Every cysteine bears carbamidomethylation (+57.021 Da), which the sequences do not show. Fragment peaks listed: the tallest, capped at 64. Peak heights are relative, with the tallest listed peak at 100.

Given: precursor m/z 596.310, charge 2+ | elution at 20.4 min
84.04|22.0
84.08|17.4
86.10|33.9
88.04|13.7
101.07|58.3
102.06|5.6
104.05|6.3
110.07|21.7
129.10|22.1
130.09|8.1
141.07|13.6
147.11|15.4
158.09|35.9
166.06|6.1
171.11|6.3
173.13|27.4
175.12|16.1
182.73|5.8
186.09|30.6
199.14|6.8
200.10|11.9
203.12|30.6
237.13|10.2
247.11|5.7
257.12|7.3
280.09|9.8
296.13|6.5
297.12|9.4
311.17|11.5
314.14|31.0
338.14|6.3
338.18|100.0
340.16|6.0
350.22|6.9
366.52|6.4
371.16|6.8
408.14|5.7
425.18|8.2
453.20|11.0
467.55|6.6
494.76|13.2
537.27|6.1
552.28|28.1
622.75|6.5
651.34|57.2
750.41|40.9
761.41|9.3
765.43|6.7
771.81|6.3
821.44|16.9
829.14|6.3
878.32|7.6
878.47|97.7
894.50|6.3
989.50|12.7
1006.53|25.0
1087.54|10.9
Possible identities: {"NAQGAVVVDYR": "99%"}
Mods: none
Calculated monoisotopic mass: 1190.6044 Da
Backbone bonds with an ion: 8 of 10
Protein match: Large ribosomal subunit protein uL10 (rplJ, E6MHS9)
Residues: 20-30
Taxon: Pseudoramibacter alactolyticus
Fragment matches:
84.04|22.0 Q-NH3 immonium
84.08|17.4 unknown
86.10|33.9 unknown
88.04|13.7 D immonium
101.07|58.3 Q immonium
102.06|5.6 unknown
104.05|6.3 unknown
110.07|21.7 unknown
129.10|22.1 unknown
130.09|8.1 unknown
141.07|13.6 unknown
147.11|15.4 unknown
158.09|35.9 a2
166.06|6.1 unknown
171.11|6.3 int AV
173.13|27.4 unknown
175.12|16.1 y1
182.73|5.8 unknown
186.09|30.6 b2
199.14|6.8 int VV
200.10|11.9 int AQ
203.12|30.6 unknown
237.13|10.2 unknown
247.11|5.7 unknown
257.12|7.3 int AQG
280.09|9.8 unknown
296.13|6.5 b3-H2O
297.12|9.4 b3-NH3
311.17|11.5 unknown
314.14|31.0 b3
338.14|6.3 unknown
338.18|100.0 y2
340.16|6.0 unknown
350.22|6.9 unknown
366.52|6.4 unknown
371.16|6.8 b4
408.14|5.7 unknown
425.18|8.2 b5-NH3
453.20|11.0 unknown
467.55|6.6 unknown
494.76|13.2 y9-H2O++
537.27|6.1 unknown
552.28|28.1 y4
622.75|6.5 unknown
651.34|57.2 y5
750.41|40.9 y6
761.41|9.3 unknown
765.43|6.7 unknown
771.81|6.3 unknown
821.44|16.9 y7
829.14|6.3 unknown
878.32|7.6 unknown
878.47|97.7 y8
894.50|6.3 unknown
989.50|12.7 y9-NH3
1006.53|25.0 y9
1087.54|10.9 unknown

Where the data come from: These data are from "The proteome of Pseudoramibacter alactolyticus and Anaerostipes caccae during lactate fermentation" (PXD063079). The study covers Anaerostipes caccae and Pseudoramibacter alactolyticus. The sample: material: cells; time: mid-exponential phase. The digest was prepared with trypsin. Spectra were acquired by HCD fragmentation; the instrument was Q Exactive.